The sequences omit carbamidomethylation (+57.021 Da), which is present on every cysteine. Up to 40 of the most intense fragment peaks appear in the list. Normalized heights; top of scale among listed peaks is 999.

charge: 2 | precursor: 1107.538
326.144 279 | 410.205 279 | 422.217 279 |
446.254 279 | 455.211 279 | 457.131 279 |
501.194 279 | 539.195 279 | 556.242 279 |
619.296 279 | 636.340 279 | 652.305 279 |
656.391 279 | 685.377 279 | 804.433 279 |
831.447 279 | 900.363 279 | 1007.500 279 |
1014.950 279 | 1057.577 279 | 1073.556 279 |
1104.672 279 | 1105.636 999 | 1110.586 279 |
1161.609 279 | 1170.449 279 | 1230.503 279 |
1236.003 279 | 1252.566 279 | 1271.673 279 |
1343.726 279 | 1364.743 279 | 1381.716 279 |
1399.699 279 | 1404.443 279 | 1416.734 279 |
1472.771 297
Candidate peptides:
1. [Gln->pyro-Glu]-QSNPELYENVQVASLHSTSK (0.60)
Observed mass: 2213.061 Da
Peaks accounted for: 422.217 [y4]; 652.305 [b6]; 1057.577 [y10]; 1381.716 [y13-H2O]; 1399.699 [y13]

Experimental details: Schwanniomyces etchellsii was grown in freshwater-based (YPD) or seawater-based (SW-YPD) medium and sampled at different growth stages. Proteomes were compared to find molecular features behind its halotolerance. The sample: organism: Schwanniomyces etchellsii; strain: CECT 11406; material: yeast cells. Peptides were produced with trypsin as the protease. Tandem mass spectra were obtained on TripleTOF 6600+.